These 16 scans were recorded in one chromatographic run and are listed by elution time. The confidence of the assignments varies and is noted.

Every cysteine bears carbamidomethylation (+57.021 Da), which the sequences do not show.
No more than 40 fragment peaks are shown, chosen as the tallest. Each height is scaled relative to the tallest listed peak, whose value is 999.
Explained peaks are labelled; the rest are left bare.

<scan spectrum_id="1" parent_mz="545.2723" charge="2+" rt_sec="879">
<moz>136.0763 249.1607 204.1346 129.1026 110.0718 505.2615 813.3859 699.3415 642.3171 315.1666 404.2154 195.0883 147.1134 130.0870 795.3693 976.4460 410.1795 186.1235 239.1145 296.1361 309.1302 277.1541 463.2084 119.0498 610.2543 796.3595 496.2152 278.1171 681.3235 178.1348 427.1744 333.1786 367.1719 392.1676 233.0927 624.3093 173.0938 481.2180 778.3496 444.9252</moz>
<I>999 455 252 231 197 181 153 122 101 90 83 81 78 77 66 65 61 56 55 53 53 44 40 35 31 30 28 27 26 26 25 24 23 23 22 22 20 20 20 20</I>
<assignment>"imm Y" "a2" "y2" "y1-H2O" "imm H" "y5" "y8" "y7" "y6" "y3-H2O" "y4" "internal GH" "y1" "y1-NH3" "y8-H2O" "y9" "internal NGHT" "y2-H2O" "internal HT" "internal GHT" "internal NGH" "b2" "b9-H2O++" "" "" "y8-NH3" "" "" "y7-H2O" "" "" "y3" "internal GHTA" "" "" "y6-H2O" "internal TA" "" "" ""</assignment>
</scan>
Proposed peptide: LYNGHTAEGK
Confidence in the match: 99%
Alternatives: none
Elemental formula: C47H72N14O16

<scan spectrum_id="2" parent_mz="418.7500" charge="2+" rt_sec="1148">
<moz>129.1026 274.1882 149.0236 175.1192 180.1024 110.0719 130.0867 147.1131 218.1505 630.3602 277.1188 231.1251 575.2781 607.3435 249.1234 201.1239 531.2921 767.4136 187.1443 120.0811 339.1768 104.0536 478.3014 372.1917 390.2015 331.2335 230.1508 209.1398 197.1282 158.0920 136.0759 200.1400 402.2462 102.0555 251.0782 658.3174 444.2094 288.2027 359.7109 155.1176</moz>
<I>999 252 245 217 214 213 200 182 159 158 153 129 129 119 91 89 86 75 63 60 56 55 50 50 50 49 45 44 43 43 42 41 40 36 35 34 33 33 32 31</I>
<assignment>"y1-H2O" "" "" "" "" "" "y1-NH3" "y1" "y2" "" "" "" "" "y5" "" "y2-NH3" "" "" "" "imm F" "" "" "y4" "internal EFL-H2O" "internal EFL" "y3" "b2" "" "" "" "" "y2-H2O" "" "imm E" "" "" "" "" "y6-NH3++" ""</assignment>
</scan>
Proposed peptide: TKEFLAK
Confidence in the match: 99%
Alternatives: none
Elemental formula: C39H65N9O11
Further peaks fit a co-eluting peptide: NMDKHVENLR, 3+, precursor 419.21. Ions: 175.1192 is y1; 288.2027 is y2; 402.2462 is y3; 531.2921 is y4; 630.3602 is y5; 767.4136 is y6

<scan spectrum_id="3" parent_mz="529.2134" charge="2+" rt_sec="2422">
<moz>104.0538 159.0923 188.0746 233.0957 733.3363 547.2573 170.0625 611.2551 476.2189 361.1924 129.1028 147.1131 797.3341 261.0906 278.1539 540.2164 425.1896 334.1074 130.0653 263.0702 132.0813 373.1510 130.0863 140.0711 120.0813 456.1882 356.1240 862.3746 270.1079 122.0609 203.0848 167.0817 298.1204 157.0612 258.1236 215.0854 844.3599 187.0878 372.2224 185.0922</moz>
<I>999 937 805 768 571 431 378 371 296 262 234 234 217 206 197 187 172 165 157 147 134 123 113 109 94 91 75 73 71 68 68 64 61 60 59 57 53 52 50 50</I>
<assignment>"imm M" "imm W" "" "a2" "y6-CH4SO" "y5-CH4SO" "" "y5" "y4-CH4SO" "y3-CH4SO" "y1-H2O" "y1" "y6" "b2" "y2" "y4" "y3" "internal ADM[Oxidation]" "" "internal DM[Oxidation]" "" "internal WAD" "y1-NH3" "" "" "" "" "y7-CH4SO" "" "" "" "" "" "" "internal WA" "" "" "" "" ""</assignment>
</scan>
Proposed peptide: MEWADM[Oxidation]MK
Confidence in the match: 95%
Alternatives: MEWADMM[Oxidation]K [5%]
The fragments leave the site open.
Elemental formula: C44H68N10O14S3

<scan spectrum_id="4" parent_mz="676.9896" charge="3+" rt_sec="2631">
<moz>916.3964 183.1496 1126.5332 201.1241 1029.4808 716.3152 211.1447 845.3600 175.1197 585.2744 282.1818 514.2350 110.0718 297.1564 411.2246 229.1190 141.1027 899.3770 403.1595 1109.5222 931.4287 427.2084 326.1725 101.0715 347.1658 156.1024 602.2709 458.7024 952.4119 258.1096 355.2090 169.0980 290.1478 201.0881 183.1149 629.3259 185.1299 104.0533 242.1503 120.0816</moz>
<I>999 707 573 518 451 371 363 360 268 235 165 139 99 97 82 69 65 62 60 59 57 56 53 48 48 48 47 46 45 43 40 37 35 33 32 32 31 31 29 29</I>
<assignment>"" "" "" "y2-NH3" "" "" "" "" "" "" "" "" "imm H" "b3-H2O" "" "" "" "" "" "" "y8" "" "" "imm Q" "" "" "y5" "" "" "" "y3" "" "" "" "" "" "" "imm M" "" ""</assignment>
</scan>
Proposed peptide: NSLQEVPAQMSELSCHAK
Confidence in the match: 60%
Alternatives: none
Further peaks fit a co-eluting peptide: DIPLAEMASHDR, 2+, precursor 677.83. Ions: 175.1197 is y1; 229.1190 is b2; 290.1478 is y2; 326.1725 is b3; 514.2350 is y4; 585.2744 is y5; 716.3152 is y6; 845.3600 is y7; 916.3964 is y8; 1029.4808 is y9; 1126.5332 is y10

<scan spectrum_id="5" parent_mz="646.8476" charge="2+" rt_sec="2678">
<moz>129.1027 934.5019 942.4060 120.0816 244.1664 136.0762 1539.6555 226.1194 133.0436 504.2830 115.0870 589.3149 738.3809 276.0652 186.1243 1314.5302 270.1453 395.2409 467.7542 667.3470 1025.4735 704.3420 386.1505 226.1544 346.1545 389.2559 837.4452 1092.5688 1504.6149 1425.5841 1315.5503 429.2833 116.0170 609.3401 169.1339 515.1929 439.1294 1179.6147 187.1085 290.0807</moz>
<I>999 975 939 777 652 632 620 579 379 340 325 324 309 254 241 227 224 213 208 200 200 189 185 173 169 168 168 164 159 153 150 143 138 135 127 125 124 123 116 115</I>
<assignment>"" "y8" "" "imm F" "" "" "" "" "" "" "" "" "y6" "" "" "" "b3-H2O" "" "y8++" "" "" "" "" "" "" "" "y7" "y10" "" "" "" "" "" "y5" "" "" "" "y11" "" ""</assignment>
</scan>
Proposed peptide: LSSAPVEFTVSR
Confidence in the match: 99%
Alternatives: none
Elemental formula: C57H93N15O19

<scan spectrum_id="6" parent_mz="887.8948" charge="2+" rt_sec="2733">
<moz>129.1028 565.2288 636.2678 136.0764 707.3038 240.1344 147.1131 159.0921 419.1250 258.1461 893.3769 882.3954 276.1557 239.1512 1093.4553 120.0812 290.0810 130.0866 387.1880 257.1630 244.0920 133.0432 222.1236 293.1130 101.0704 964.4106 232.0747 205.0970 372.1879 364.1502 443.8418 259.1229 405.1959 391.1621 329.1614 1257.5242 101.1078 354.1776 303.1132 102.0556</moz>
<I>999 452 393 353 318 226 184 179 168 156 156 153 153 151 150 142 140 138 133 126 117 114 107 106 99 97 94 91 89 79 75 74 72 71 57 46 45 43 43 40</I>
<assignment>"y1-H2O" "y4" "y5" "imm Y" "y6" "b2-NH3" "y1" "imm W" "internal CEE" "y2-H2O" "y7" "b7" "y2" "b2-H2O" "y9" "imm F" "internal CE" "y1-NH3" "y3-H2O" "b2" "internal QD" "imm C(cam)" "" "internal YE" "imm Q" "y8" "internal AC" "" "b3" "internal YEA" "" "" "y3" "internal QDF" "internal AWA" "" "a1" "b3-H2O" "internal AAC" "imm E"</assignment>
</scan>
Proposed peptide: KQDFYEAWAACEEK
Confidence in the match: 99%
Alternatives: none
Elemental formula: C79H111N19O26S

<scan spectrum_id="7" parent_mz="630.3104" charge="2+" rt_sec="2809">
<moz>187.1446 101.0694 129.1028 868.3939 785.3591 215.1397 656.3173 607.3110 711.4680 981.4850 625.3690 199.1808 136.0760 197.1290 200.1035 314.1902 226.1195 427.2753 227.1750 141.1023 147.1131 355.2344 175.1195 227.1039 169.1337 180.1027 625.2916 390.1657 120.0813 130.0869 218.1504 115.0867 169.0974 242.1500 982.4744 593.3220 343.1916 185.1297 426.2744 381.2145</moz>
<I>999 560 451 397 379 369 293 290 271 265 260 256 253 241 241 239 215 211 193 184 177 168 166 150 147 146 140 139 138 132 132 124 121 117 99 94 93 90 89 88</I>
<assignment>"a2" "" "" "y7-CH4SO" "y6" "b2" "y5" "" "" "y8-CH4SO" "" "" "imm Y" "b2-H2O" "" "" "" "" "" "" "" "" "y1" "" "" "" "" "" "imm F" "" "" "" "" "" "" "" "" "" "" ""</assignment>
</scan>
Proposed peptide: TLLM[Oxidation]EGNFYR
Confidence in the match: 90%
Alternatives: none
Elemental formula: C56H86N14O17S

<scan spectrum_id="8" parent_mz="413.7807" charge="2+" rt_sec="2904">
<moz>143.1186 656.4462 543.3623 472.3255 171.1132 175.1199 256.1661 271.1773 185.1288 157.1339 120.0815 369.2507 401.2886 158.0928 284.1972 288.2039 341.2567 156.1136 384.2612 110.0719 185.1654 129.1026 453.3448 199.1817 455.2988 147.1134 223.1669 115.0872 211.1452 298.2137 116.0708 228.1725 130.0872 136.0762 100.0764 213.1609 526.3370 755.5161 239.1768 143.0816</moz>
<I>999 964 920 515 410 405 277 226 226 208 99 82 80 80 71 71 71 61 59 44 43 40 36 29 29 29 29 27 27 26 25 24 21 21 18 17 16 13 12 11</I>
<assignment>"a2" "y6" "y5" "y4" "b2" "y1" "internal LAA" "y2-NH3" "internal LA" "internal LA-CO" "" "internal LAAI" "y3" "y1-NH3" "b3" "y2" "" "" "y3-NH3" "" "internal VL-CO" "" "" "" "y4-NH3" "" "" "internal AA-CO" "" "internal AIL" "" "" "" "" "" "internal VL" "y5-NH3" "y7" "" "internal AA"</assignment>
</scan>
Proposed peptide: AVLAAILR
Confidence in the match: 99%
Alternatives: none
Elemental formula: C38H71N11O9

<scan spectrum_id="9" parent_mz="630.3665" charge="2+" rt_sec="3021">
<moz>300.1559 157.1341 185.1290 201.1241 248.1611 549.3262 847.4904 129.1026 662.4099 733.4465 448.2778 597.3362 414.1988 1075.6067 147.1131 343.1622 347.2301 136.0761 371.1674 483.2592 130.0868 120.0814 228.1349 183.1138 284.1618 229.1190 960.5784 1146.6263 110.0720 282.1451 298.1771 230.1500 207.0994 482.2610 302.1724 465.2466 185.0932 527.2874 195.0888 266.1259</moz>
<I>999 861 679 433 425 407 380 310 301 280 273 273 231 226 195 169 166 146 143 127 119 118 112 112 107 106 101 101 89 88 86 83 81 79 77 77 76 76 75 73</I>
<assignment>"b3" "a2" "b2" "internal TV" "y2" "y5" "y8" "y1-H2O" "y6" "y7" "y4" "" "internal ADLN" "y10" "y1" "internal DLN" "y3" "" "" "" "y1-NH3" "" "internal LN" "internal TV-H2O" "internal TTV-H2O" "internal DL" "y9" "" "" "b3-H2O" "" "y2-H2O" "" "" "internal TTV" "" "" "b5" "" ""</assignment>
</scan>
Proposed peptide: LADLNALTTVTK
Confidence in the match: 99%
Alternatives: none
Elemental formula: C55H98N14O19

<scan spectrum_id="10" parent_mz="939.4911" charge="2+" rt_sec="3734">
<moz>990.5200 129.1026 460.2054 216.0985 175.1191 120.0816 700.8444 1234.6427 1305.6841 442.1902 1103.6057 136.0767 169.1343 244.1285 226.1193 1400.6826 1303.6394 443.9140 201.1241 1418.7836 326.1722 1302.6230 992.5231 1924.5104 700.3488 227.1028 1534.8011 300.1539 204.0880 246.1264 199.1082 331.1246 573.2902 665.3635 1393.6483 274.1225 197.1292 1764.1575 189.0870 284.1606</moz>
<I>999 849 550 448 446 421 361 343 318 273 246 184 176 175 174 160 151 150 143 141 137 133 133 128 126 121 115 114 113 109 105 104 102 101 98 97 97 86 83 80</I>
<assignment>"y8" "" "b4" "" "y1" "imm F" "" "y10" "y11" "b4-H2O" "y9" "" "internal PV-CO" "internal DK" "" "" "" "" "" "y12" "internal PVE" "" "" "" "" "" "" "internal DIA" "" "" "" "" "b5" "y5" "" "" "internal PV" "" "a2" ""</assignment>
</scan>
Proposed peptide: TDKDIAMIPVEFTIER
Confidence in the match: 90%
Alternatives: none
Elemental formula: C83H136N20O27S

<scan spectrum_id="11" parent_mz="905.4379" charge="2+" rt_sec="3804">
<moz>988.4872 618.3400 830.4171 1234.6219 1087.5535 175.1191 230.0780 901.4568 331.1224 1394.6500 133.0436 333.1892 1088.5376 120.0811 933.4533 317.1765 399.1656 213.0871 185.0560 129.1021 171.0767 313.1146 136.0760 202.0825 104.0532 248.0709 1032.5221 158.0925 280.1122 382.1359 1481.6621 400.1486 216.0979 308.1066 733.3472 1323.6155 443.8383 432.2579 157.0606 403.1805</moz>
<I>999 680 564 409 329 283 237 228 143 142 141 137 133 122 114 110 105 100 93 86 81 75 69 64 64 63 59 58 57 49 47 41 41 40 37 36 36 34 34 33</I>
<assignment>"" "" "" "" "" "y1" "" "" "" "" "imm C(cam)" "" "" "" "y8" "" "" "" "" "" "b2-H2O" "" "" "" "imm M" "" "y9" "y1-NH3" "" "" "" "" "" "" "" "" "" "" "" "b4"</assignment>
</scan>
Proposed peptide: TSDVMMLVSINGNCLR
Confidence in the match: 90%
Alternatives: none
Elemental formula: C73H128N22O25S3

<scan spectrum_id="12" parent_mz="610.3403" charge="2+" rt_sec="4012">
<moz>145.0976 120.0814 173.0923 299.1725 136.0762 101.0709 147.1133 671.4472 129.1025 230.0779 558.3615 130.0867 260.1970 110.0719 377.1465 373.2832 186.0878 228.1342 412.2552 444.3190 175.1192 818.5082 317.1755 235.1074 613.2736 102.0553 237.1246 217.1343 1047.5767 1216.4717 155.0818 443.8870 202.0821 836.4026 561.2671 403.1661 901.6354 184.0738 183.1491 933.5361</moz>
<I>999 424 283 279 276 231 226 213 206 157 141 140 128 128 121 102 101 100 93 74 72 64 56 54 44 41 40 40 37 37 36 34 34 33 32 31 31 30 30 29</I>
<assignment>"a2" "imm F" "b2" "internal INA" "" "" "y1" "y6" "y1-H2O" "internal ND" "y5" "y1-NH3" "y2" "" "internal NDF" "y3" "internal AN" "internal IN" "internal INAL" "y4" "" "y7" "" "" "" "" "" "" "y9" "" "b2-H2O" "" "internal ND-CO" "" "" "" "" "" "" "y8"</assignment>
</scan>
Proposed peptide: TANDFINALLK
Confidence in the match: 99%
Alternatives: none
Elemental formula: C55H90N14O17

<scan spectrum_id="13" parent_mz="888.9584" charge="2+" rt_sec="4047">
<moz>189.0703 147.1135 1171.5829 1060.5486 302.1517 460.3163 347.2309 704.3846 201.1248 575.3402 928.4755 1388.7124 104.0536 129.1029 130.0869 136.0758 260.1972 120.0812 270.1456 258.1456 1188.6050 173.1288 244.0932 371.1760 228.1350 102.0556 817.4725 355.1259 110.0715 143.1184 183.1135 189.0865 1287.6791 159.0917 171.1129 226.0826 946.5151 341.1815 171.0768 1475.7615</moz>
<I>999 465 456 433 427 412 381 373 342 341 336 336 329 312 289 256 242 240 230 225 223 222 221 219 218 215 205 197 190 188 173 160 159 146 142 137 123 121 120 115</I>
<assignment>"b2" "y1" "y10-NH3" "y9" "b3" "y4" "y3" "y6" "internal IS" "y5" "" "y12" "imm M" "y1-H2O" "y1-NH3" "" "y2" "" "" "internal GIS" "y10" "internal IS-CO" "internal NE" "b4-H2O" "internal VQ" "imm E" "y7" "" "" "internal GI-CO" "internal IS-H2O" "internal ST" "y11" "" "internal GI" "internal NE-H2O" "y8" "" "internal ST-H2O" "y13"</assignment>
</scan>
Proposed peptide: MGISTVQNELEDLSLK
Confidence in the match: 99%
Alternatives: none
Elemental formula: C75H129N19O28S

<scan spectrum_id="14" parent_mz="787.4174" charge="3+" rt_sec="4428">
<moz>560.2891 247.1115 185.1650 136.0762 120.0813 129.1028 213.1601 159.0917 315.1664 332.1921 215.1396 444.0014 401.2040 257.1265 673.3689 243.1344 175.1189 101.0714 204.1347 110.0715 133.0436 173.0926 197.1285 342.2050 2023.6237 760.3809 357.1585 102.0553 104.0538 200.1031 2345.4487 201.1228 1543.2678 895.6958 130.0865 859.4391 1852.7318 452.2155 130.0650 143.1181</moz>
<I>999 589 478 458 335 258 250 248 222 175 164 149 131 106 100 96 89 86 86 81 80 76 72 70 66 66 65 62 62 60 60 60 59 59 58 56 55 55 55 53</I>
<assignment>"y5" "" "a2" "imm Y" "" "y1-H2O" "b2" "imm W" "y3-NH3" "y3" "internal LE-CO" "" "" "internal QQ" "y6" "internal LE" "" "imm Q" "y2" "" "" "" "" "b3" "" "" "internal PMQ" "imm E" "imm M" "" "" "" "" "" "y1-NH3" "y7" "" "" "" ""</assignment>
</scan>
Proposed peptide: VLEIEKLEQQGAYWIPMQGK
Confidence in the match: 90%
Alternatives: none
Elemental formula: C108H170N26O31S

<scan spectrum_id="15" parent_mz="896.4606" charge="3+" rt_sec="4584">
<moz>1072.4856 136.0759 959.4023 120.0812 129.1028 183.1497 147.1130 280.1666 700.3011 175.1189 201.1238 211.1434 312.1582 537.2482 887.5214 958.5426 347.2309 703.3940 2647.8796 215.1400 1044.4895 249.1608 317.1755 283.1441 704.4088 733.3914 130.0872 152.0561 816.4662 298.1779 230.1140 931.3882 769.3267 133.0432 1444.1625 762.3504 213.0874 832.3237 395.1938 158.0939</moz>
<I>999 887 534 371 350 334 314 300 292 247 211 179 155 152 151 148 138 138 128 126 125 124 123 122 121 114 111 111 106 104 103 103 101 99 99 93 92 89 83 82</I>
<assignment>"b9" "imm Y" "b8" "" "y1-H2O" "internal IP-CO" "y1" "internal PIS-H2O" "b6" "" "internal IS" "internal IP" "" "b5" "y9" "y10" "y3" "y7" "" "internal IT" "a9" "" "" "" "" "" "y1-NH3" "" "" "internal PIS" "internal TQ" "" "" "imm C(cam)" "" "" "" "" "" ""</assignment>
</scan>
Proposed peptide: HGNDLYCVIPISMTQAALGGEITVK
Confidence in the match: 90%
Alternatives: none
Elemental formula: C117H191N31O37S2

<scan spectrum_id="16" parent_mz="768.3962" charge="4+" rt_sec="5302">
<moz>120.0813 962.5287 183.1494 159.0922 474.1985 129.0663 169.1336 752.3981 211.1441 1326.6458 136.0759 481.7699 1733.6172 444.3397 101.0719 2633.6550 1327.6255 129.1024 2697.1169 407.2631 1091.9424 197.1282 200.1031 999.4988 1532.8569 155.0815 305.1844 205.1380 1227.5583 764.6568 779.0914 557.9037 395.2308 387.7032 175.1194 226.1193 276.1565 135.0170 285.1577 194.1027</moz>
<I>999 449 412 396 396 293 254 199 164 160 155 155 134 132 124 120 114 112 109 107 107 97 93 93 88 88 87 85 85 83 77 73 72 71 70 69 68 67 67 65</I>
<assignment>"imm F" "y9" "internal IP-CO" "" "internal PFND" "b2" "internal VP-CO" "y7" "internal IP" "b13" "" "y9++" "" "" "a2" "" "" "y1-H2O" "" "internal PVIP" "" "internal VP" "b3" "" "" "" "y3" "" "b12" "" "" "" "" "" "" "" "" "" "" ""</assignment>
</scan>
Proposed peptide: GAAEEFSAVLHDVPFNDPVIPIFSNVTGK
Confidence in the match: 90%
Alternatives: none
Elemental formula: C141H212N34O43

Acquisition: The sample: material: cell pellet. Proteins were digested with trypsin. Measured on Q Exactive.